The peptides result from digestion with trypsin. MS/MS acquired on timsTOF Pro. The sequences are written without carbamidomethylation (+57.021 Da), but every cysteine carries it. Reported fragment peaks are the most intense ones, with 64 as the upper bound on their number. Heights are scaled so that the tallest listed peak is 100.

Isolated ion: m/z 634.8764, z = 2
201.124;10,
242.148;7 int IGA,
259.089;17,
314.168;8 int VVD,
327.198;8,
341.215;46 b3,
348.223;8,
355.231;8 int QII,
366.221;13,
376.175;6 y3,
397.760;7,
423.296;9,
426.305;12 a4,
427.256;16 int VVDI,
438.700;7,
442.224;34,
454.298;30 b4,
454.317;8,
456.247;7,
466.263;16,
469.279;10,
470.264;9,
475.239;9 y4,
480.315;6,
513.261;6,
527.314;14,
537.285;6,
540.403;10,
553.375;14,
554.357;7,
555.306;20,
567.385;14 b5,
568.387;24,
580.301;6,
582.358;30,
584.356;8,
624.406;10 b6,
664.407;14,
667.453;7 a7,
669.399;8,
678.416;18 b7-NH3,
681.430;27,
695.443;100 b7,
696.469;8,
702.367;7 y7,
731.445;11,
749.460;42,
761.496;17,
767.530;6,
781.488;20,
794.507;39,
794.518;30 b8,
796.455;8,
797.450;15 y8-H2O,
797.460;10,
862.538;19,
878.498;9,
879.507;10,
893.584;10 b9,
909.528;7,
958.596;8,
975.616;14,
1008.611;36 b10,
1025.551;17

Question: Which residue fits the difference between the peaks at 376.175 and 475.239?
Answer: The observed gap, 99.064, agrees with the residue mass of valine (V), 99.068.

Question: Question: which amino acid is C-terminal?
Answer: Glutamate, E.

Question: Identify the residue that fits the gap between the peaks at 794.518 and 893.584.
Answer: Measured gap 99.066 versus residue mass 99.068: a match to valine (V).

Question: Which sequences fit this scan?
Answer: LVQIIGAVVDIE 99%